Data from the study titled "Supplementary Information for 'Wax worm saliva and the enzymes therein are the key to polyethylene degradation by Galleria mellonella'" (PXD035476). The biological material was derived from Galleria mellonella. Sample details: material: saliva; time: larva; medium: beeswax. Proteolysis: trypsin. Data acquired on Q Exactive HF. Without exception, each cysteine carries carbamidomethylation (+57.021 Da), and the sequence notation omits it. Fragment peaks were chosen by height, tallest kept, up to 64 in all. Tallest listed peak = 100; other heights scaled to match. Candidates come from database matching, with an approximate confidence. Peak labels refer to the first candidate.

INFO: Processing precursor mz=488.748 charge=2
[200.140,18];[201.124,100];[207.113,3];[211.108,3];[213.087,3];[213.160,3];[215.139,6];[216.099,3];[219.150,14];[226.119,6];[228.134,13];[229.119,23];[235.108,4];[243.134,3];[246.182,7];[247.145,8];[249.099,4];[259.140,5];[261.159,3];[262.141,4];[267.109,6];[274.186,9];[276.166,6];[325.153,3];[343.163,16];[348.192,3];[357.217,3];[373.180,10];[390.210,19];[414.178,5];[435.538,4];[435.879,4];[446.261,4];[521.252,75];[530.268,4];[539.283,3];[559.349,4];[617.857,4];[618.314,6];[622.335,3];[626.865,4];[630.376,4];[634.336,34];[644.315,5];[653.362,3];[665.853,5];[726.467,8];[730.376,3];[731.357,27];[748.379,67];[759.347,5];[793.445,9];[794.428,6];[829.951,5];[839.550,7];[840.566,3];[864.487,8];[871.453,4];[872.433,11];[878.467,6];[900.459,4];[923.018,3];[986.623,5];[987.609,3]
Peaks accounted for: 276.166 -> y2 | 390.210 -> y3 | 521.252 -> y4 | 634.336 -> y5 | 748.379 -> y6 | 229.119 -> b2 | 343.163 -> b3 | 259.140 -> y2-NH3 | 373.180 -> y3-NH3 | 731.357 -> y6-NH3 | 211.108 -> b2-H2O | 325.153 -> b3-H2O | 201.124 -> a2 | 200.140 -> int. LN-CO | 216.099 -> int. NT | 228.134 -> int. LN
Best candidate: DLNIMNTR, probability 0.99
Modifications: none
Chemical formula: C39H69N13O14S
Calculated monoisotopic mass: 975.4808 Da
Backbone bonds with an ion: 5 of 7
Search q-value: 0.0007
Protein: LOW QUALITY PROTEIN: protein artichoke-like (LOC113512725, A0A6J1WF46)
Neutral mass: 975.481 Da
Order taken from the database: D1-L2, T7-R8